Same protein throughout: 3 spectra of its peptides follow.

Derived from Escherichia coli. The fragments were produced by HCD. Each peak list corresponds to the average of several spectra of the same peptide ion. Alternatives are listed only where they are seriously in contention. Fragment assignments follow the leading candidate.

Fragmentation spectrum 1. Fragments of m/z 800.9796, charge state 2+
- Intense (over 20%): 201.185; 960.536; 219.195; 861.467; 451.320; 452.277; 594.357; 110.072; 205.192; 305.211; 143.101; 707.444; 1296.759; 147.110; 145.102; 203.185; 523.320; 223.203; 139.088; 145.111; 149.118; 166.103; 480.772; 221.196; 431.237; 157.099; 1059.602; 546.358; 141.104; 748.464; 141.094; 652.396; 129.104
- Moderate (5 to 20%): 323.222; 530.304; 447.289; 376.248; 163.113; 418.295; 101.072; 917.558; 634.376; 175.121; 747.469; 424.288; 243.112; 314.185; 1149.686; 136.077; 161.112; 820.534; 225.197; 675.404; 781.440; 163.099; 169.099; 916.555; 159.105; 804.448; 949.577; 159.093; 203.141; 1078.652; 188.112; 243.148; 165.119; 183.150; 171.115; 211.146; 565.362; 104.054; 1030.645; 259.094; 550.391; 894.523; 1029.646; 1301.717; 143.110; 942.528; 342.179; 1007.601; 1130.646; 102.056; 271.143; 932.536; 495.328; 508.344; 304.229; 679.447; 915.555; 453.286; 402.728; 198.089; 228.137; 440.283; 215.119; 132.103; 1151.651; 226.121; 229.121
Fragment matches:
y1	451.320
y2	565.362
y3	652.396
y4	781.440
y5	894.523
y6	1007.601
y7	1078.652
y8	1149.686
b1	452.277
b2	523.320
b3	594.357
b4	707.444
b5	820.534
b6	949.577
y3-H2O	634.376
a1	424.288
a2	495.328
a4	679.447
Imm-E	102.056
whole tag	305.211
b1 isotope	453.286
Putative peptide: [iTRAQ8plex]-FAALLESNK[iTRAQ8plex] (confidence 0.99)

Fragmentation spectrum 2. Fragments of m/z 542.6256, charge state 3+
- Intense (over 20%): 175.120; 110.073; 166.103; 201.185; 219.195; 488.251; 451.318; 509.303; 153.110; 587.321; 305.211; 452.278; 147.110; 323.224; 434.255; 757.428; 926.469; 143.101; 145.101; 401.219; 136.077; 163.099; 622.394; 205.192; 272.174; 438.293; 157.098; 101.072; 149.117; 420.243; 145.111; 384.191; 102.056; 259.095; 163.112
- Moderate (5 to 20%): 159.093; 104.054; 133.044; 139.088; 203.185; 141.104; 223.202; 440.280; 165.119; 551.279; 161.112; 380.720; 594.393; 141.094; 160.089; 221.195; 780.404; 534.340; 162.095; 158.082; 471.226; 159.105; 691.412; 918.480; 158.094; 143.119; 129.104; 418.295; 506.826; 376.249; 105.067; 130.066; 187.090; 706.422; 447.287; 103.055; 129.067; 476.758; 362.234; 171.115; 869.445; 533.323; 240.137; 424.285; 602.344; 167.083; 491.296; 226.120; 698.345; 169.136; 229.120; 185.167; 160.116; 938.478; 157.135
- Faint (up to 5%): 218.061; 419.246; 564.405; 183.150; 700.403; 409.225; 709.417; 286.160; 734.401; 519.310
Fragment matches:
y1	175.120
y3	401.219
y4	488.251
y5	587.321
y6	700.403
y7	757.428
b1	452.278
b2	509.303
b3	622.394
b4	709.417
b5	869.445
b6	926.469
y1-NH3	158.094
y2-H2O	286.160
y3-NH3	384.191
y4-NH3	471.226
b2-H2O	491.296
b4-H2O	691.412
a1	424.285
a3	594.393
Imm-E	102.056
Imm-C(cam)	133.044
whole tag	305.211
Putative peptide: [iTRAQ8plex]-FGLSC[Carbamidomethyl]GLVSPER (confidence 0.99)

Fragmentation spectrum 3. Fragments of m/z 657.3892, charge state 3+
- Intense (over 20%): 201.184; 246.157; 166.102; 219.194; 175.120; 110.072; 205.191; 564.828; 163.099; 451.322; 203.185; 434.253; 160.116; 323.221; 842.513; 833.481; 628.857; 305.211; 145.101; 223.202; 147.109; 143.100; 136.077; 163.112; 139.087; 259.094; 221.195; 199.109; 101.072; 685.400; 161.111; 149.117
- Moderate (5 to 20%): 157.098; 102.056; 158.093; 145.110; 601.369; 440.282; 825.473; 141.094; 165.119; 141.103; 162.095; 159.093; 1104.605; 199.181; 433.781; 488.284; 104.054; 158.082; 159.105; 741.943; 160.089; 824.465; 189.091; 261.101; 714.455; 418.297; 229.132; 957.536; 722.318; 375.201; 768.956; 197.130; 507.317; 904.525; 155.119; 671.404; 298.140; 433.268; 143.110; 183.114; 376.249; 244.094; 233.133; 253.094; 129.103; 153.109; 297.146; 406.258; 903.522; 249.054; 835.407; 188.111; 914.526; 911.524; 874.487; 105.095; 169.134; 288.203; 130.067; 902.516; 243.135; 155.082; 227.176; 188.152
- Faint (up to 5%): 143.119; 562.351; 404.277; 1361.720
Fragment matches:
y1	175.120
y2	246.157
y3	375.201
y4	488.284
y5	601.369
y6	714.455
y7	842.513
y8	957.536
y9	1104.605
y10^2+	768.956
b1	434.253
b2^2+	433.781
b3^2+	507.317
b4^2+	564.828
b5^2+	628.857
b6^2+	685.400
b7^2+	741.943
y1-NH3	158.093
y2-NH3	229.132
y7-NH3	825.473
a1	406.258
Imm-Q	101.072
Imm-E	102.056
whole tag	305.211
Putative peptide: [iTRAQ8plex]-EK[iTRAQ8plex]FDQLLLEAR (confidence 0.99)

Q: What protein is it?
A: N-succinylglutamate 5-semialdehyde dehydrogenase (astD, P76217).

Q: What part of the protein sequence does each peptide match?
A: FAALLESNK (68-76), FGLSCGLVSPER (401-412), EKFDQLLLEAR (413-423).

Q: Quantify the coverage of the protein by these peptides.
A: The coverage comes to 32 of 492 residues, or 7%.